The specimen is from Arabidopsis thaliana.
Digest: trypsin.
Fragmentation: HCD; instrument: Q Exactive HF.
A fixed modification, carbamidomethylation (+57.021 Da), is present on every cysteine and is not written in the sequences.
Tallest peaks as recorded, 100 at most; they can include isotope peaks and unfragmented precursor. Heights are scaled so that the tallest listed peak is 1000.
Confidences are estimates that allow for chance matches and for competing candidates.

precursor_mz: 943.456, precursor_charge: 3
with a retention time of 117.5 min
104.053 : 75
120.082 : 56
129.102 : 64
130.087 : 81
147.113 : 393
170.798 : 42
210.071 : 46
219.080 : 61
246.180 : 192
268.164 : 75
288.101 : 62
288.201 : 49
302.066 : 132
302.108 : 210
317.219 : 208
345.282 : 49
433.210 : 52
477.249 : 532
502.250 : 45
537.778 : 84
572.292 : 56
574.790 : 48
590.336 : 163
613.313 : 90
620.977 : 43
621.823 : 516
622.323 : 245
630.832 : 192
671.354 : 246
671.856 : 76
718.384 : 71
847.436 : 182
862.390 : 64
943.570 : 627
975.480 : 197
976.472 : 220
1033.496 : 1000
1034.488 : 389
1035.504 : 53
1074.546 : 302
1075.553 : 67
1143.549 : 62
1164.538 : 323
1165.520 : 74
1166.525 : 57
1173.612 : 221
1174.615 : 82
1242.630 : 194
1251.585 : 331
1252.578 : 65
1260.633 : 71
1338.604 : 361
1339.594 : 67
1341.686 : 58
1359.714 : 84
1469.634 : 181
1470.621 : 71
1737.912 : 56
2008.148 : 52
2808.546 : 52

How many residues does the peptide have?
Peptide length = 26 residues.

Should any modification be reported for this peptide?
Negative.

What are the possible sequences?
- LGFDEGKDIVVSVMSSMGEEQICAVK | 99%

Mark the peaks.
immonium M (104.053) | immonium F (120.082) | y1-H2O (129.102) | y1-NH3 (130.087) | y1 (147.113) | internal-MS (219.080) | y2 (246.180) | y3 (317.219) | b4 (433.210) | y4 (477.249) | b10²⁺ (537.778) | y5 (590.336) | b12-H2O²⁺ (621.823) | b12-H2O²⁺ iso1 (622.323) | b12²⁺ (630.832) | b13-H2O²⁺ (671.354) | b13-H2O²⁺ iso1 (671.856) | y6 (718.384) | y7 (847.436) | b8 (862.390) | b9 (975.480) | y8 (976.472) | y9 (1033.496) | b10 (1074.546) | b10 iso1 (1075.553) | y10 (1164.538) | b11 (1173.612) | b11 iso1 (1174.615) | b12-H2O (1242.630) | y11 (1251.585) | y11 iso1 (1252.578) | b12 (1260.633) | y12 (1338.604) | b13-H2O (1341.686) | b13 (1359.714) | y13 (1469.634)

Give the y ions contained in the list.
y1, y2, y3, y4, y5, y6, y7, y8, y9, y10, y11, y12 and y13.